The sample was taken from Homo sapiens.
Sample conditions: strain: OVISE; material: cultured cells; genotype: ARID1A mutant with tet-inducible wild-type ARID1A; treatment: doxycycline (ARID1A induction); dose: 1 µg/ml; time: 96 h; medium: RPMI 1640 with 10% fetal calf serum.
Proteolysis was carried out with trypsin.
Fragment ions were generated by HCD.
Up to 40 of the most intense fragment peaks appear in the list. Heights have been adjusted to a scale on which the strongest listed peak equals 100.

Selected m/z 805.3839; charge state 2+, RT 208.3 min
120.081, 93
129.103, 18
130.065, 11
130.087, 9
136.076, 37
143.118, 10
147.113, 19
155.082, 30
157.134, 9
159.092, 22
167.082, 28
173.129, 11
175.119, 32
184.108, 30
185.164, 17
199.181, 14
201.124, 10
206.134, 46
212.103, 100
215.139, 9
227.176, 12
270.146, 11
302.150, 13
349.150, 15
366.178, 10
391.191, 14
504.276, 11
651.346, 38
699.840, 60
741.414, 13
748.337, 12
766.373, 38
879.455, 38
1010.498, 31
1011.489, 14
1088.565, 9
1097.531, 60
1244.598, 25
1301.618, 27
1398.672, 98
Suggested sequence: PNPGFSMLDFLSER [99%]
PTMs: none
Formula: C72H108N18O22S
Calculated mass: 1608.7606 Da
Precursor mass error: -4.6 ppm
Source protein: Adipocyte plasma membrane-associated protein (APMAP, Q9HDC9)
Protein positions: 325-338
Protein's organism: Homo sapiens
Observed mass: 1608.753 Da
Peak labels: 175.119 = y_1 | 391.191 = y_3 | 504.276 = y_4 | 651.346 = y_5 | 766.373 = y_6 | 879.455 = y_7 | 1010.498 = y_8 | 1097.531 = y_9 | 1244.598 = y_10 | 1301.618 = y_11 | 1398.672 = y_12 | 699.840 = y_12^2+ | 212.103 = b_2 | 366.178 = b_4 | 349.150 = b_4-NH3 | 184.108 = a_2 | 155.082 = internal PG | 173.129 = internal LS-CO | 201.124 = internal LS | 302.150 = internal PGF | 120.081 = Imm-F